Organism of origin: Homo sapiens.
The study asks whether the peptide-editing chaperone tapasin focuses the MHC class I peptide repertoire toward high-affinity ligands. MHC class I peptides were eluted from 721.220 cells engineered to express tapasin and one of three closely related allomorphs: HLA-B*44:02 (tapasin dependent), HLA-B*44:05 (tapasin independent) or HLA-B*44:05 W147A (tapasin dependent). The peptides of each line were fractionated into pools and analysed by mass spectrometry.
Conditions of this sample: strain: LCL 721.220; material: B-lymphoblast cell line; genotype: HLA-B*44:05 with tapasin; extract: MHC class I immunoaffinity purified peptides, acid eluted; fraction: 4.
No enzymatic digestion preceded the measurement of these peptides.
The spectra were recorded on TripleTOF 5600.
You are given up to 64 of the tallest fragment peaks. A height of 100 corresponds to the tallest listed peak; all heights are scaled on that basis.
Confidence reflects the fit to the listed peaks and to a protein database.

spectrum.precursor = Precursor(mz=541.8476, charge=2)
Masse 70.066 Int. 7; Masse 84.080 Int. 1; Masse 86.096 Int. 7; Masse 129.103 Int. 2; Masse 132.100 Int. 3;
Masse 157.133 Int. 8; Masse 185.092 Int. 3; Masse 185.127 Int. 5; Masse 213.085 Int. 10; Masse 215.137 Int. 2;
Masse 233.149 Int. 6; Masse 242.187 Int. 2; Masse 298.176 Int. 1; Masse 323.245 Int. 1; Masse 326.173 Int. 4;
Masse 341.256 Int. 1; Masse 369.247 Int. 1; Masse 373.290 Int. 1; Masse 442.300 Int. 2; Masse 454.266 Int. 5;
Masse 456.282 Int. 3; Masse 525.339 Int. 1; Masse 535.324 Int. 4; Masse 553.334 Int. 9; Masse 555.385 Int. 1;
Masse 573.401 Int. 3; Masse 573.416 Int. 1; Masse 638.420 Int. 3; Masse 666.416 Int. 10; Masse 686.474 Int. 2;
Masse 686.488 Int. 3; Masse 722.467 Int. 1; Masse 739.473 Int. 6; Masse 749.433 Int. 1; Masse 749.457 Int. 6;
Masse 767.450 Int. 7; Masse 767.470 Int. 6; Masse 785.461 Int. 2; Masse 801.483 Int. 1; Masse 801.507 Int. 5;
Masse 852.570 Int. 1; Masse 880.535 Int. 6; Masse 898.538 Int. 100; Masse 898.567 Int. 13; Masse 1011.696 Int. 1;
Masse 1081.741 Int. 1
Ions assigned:
y1 +L 132.100
y2 +T 233.149
y5 +KVL 573.401
y6 +I 686.488
y7 +D 801.507
y8 +P 898.567
b2 +AL 185.127
y2-H2O 215.137
y5-H2O 555.385
y8-H2O 880.535
a2 157.133
internal-LPD 326.173
internal-IKV 341.256
internal-KVLT 442.300
internal-PDIK 454.266
internal-DIKV 456.282
internal-PDIKV 553.334
internal-PDIKVL 666.416
imm. P 70.066
imm. K-NH3 84.080
imm. L/I 86.096
Suggested sequence: ALPDIKVLTL
Match confidence: 99%
Alternative assignments: none close
Elemental formula: C51H91N11O14
Precursor mass error: +5.5 ppm
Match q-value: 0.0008
Protein match: Protein phosphatase 1G (PPM1G, O15355)
Position in protein: 420-429
Observed mass: 1081.681 Da